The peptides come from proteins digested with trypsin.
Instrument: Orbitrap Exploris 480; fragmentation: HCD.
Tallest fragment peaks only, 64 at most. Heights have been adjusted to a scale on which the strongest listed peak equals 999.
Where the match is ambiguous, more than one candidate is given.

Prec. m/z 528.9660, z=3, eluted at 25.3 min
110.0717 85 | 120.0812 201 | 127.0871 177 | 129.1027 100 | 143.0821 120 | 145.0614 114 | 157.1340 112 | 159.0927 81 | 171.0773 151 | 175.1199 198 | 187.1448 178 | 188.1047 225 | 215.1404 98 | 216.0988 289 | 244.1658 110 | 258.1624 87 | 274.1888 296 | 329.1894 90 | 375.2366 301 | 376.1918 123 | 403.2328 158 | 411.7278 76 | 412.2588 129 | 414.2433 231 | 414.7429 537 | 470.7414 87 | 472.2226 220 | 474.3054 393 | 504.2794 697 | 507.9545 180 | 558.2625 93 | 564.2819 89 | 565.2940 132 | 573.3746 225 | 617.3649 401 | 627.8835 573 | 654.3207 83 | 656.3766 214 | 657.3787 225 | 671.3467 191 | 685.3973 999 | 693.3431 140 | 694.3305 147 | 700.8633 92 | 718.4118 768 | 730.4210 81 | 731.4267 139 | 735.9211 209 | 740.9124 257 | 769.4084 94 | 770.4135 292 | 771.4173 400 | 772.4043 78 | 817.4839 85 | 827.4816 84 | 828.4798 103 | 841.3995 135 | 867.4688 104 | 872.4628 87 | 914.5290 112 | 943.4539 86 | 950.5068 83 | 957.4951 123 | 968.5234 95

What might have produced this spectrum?
NTDARLPVTLTEVR, almost certain

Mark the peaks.
175.1199 = y1, 188.1047 = a2, 216.0988 = b2, 274.1888 = y2, 376.1918 = b7-NH3^2, 403.2328 = y3, 504.2794 = y4, 558.2625 = b5, 617.3649 = y5, 627.8835 = y11^2, 654.3207 = b6-NH3, 671.3467 = b6, 685.3973 = y12^2, 718.4118 = y6, 735.9211 = y13^2, 817.4839 = y7, 867.4688 = b8, 914.5290 = y8, 950.5068 = b9-H2O, 968.5234 = b9
Probably co-isolated: ITNWKEVGGKDEAIVVISR/4 at m/z 529.30, with 215.1404 = b2, 375.2366 = y3, 474.3054 = y4, 573.3746 = y5, 772.4043 = b6